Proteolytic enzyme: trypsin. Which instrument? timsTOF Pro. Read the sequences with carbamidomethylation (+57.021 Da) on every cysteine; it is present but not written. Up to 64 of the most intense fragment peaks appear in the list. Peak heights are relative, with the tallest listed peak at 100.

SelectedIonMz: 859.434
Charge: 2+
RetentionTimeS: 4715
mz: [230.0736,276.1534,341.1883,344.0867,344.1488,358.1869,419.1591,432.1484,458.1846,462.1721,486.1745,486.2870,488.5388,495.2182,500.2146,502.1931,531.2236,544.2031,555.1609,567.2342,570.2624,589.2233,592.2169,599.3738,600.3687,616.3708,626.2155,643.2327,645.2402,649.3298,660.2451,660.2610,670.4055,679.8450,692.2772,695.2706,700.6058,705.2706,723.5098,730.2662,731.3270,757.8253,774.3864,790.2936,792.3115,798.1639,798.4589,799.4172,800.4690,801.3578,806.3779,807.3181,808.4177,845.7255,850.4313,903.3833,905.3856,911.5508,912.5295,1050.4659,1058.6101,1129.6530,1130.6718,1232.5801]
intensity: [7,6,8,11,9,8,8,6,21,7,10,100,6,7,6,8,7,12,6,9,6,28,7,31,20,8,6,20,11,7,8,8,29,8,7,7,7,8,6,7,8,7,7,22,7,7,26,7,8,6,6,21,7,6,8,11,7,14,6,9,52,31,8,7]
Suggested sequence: DLDNMAFLQALPLEK
Confidence in the match: near certain
Could also be: none
Modifications: none
Monoisotopic mass: 1716.8757 Da
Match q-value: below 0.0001
Neutral mass: 1716.853 Da
Order not fixed by the main ion series: D1-D3, P12-L13, E14-K15
Peak annotations: 276.1534 (y2+ +EK), 486.2870 (y4+ +PL), 599.3738 (y5+ +L), 670.4055 (y6+ +A), 798.4589 (y7+ +Q), 911.5508 (y8+ +L), 1058.6101 (y9+ +F), 1129.6530 (y10+ +A), 344.1488 (b3+ +DLD), 458.1846 (b4+ +N), 589.2233 (b5+ +M), 660.2610 (b6+ +A), 807.3181 (b7+ +F), 1232.5801 (b11+), 643.2327 (b6-NH3+), 790.2936 (b7-NH3+), 903.3833 (b8-NH3+), 850.4313 (precursor-H2O++), 230.0736 (int DN), 432.1484 (int DNMA)